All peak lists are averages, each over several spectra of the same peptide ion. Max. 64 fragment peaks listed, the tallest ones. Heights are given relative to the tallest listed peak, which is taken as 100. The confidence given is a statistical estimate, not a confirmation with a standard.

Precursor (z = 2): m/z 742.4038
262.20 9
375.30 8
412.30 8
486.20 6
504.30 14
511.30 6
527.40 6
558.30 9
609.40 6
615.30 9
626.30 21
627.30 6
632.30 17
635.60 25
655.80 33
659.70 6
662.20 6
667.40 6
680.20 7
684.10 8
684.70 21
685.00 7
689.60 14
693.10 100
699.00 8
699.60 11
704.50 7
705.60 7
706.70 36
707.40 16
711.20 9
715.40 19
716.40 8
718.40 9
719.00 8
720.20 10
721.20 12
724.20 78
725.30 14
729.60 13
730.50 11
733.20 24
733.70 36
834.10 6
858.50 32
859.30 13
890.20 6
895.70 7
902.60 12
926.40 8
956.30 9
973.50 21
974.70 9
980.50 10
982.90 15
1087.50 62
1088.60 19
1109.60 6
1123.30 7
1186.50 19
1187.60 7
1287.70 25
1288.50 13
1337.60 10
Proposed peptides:
1) VPTVNDLLQELDK (confidence 99%)
Matched intensity: 45%; Bond coverage: 11 of 12; Source protein: DNA primase small subunit (spp1, O14215); Protein positions: 374-386; Protein's organism: Schizosaccharomyces pombe
Identified fragments:
mz,ion
262.20,y2
375.30,y3
486.20,y4-H2O
504.30,y4
511.30,b5
609.40,b6-NH3
615.30,y5-NH3
626.30,b6
627.30,b6 isotope
632.30,y5
693.10,y12 2+
733.70,precursor-H2O 2+
858.50,y7
973.50,y8
980.50,b9
1087.50,y9
1088.60,y9 isotope
1109.60,b10
1186.50,y10
1187.60,y10 isotope
1287.70,y11
1288.50,y11 isotope
1337.60,b12

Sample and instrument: Source organism: Schizosaccharomyces pombe. How were the ions fragmented? By CID. The fragment scans are low resolution (about ±0.5 m/z).